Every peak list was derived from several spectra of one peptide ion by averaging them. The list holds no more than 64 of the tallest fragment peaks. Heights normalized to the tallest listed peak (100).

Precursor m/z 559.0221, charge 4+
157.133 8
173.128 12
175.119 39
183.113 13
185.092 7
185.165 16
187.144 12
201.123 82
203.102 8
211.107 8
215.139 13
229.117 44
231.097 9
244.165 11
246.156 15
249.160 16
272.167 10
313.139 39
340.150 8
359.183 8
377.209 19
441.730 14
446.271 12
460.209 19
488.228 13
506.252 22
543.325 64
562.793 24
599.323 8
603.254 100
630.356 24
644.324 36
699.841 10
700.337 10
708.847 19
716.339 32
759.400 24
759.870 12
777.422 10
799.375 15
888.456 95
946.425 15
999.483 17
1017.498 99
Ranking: {"RMAEDLTEYLEEHGERVR": "high, 99%"}
Elemental formula: C93H149N29O33S | Theoretical neutral mass: 2232.0593 Da | Protein: UvrABC system protein B (uvrB, P0A8F8) | Residues: 457-474 | Taxon: Escherichia coli
Fragment ions: y1 (175.12); b3 (359.18); y6(2+) (377.21); y7(2+) (441.73); b4 (488.23); y8(2+) (506.25); y9(2+) (562.79); y5-NH3 (599.32); b5 (603.25); y10(2+) (644.32); y11-H2O(2+) (699.84); y11-NH3(2+) (700.34); y11(2+) (708.85); b6 (716.34); b7-H2O (799.38); b8 (946.43)

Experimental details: Organism(s): Escherichia coli. The peptide ions were fragmented by HCD.